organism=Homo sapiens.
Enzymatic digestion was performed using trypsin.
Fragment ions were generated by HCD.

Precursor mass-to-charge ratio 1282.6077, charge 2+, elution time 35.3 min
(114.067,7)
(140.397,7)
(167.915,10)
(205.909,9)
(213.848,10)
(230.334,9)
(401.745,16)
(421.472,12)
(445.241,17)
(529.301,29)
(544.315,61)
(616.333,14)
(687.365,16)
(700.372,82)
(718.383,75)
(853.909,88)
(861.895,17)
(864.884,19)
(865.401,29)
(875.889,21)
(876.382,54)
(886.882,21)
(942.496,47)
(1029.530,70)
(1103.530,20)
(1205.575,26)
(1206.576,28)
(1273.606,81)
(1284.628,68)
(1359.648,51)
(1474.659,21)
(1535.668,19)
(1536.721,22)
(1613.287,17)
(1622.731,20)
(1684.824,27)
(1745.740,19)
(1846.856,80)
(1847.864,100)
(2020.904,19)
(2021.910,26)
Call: VPYLASSPSTSDGGTDSPGTASPSPTK, probability 90%
Elemental formula: C108H170N28O44; Matched intensity: 66%; Bond coverage: 9 of 26; Species: Homo sapiens; Neutral mass: 2563.201 Da; Order not shown by the fragments: V1-A5, P8-S11, G13-D16, P18-T20, P23-K27
Assigned peaks: 529.301 -> y5+, 544.315 -> b5+, 616.333 -> y6+, 687.365 -> y7+, 700.372 -> b7-H2O+, 718.383 -> b7+, 942.496 -> y10+, 1029.530 -> y11+, 1205.575 -> b12+, 1206.576 -> b12+ iso1, 1273.606 -> parent-H2O++, 1284.628 -> y14-H2O+, 1359.648 -> y15+, 1474.659 -> y16+, 1622.731 -> b17+, 1846.856 -> y20+, 1847.864 -> y20+ iso1, 2020.904 -> y22+, 2021.910 -> y22+ iso1